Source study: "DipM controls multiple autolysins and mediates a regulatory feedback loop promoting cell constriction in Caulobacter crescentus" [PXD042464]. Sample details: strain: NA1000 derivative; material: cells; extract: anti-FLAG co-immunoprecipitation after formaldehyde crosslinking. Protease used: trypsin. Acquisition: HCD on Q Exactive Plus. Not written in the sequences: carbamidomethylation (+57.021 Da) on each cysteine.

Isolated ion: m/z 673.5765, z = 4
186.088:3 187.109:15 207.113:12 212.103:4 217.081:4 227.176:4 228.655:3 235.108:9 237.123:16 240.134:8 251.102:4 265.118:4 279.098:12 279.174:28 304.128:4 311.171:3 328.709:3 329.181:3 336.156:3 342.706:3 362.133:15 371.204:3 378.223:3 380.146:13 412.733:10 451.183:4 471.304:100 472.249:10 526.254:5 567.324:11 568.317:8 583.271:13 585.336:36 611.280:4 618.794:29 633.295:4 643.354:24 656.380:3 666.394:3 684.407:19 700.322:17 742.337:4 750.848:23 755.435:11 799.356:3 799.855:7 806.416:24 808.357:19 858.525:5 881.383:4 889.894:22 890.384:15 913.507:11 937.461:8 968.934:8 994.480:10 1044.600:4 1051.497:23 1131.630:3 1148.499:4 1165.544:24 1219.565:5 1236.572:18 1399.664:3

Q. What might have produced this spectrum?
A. AGKNTIVASAYDTYANGGMYGDPAKR (0.99)

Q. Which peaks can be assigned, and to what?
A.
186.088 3 AN internal
187.109 15 unknown
207.113 12 AY-CO internal
212.103 4 unknown
217.081 4 DT internal
227.176 4 unknown
228.655 3 unknown
235.108 9 AY internal
237.123 16 TY-CO internal
240.134 8 b3-NH3+
251.102 4 YD-CO internal
265.118 4 TY internal
279.098 12 YD internal
279.174 28 unknown
304.128 4 unknown
311.171 3 NTI-H2O internal
328.709 3 unknown
329.181 3 NTI internal
336.156 3 TYA internal
342.706 3 b7++
362.133 15 YDT-H2O internal
371.204 3 b4+
378.223 3 b8++
380.146 13 YDT internal
412.733 10 b9-H2O++
451.183 4 AYDT internal
471.304 100 y4+
472.249 10 b5+
526.254 5 y10++
567.324 11 b6-H2O+
568.317 8 b6-NH3+
583.271 13 y11++
585.336 36 b6+
611.280 4 unknown
618.794 29 y12++
633.295 4 unknown
643.354 24 y6+
656.380 3 unknown
666.394 3 b7-H2O+
684.407 19 b7+
700.322 17 y13++
742.337 4 y14-NH3++
750.848 23 y14++
755.435 11 b8+
799.356 3 y15-H2O++
799.855 7 y15-NH3++
806.416 24 y7+
808.357 19 y15++
858.525 5 unknown
881.383 4 y16-NH3++
889.894 22 y16++
890.384 15 unknown
913.507 11 b10+
937.461 8 y8+
968.934 8 y18++
994.480 10 y9+
1044.600 4 unknown
1051.497 23 y10+
1131.630 3 unknown
1148.499 4 y11-NH3+
1165.544 24 y11+
1219.565 5 y12-NH3+
1236.572 18 y12+
1399.664 3 y13+

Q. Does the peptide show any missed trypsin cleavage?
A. Count: 2. Location: after K3 and K25.

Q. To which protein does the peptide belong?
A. Sialic acid-specific 9-O-acetylesterase (CCNA_03151, A0A0H3CCH7), residues 347 to 372.

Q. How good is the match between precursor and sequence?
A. Calculated m/z 673.5762 implies an error of +0.4 ppm.

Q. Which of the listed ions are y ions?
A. y4, y6, y7, y8, y9, y10, y11, y12, y13, y14, y15, y16 and y18.